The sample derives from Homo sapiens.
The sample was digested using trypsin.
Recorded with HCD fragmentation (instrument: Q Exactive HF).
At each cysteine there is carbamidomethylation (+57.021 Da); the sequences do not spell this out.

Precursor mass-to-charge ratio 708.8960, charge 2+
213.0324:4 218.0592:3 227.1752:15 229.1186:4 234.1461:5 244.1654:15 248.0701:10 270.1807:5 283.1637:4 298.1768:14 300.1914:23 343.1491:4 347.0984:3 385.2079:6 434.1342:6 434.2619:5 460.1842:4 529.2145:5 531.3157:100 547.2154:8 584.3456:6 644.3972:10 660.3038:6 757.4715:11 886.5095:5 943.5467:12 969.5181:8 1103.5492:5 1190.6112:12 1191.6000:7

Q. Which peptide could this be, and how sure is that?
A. ILSCGELIPK(lac)SK
Confidence: 90%

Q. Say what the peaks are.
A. 531.3157 = y4, 227.1752 = b2, 298.1768 = PK(lac) internal, 1190.6112 = y10, 943.5467 = y8, 757.4715 = y6, 248.0701 = SC internal, 644.3972 = y5, 434.1342 = SCGE internal, 660.3038 = b6, 385.2079 = PK(lac)S internal, 234.1461 = y2, 434.2619 = y3, 270.1807 = PK(lac)-CO internal, 460.1842 = CGEL internal, 218.0592 = CG internal

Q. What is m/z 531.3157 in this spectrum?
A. m/z 531.3157: y4, the last 4 residues (PKSK), charge 1+.